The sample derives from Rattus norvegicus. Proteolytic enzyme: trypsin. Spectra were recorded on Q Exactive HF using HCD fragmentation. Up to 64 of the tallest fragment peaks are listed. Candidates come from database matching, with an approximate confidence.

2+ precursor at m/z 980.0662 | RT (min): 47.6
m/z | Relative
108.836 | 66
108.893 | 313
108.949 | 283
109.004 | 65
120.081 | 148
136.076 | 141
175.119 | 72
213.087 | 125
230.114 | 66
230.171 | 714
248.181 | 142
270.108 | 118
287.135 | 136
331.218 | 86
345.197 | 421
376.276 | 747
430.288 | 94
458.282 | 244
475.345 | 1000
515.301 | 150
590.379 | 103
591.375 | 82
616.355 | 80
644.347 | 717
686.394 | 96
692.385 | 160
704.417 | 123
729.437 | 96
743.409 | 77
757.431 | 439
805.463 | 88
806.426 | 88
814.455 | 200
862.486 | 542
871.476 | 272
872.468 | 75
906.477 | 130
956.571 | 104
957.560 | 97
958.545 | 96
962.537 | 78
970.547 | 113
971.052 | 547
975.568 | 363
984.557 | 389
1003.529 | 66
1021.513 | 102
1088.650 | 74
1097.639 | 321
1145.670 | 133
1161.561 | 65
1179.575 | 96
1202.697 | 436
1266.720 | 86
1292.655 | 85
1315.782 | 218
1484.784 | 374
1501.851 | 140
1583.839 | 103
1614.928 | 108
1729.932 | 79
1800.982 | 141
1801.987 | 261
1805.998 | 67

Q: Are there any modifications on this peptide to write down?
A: Yes. Reportable: a TMT 6/10/11-plex tag on the N-terminus and a TMT 6/10/11-plex tag on K15.

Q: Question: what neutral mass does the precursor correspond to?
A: By the relation M = (m/z − 1.00728) × 2, M is 1958.118 Da.

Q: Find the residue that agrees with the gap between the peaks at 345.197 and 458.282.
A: Observed 113.085, residue mass 113.084, matched to leucine or isoleucine (L/I).

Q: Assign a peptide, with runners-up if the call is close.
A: (tmt)-DLGEIGGIIGTNDVK(tmt)
Reliability: 99%
Alternatives: none found

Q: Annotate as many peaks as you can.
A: y(1) 376.28, y(2) 475.35, y(4) 704.42, y(5) 805.46, y(6) 862.49, y(7) 975.57, y(8) 1088.65, y(9) 1145.67, y(10) 1202.70, y(11) 1315.78, y(13) 1501.85, y(14) 1614.93, b(1) 345.20, b(2) 458.28, b(3) 515.30, b(4) 644.35, b(5) 757.43, b(6) 814.46, b(7) 871.48, b(8) 984.56, b(9) 1097.64, b(13) 1484.78, b(14) 1583.84, y(7)-H2O 957.56, y(7)-NH3 958.55, a(2) 430.29, a(4) 616.36, a(5) 729.44, prec-H2O²⁺ 971.05, whole tag 230.17

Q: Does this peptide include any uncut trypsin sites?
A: It has none.

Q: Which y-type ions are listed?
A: y1, y2, y4, y5, y6, y7, y8, y9, y10, y11, y13 and y14.

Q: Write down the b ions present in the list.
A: b1, b2, b3, b4, b5, b6, b7, b8, b9, b13 and b14.

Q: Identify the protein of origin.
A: Kinesin heavy chain isoform 5C (Kif5c, P56536), residues 556 to 570.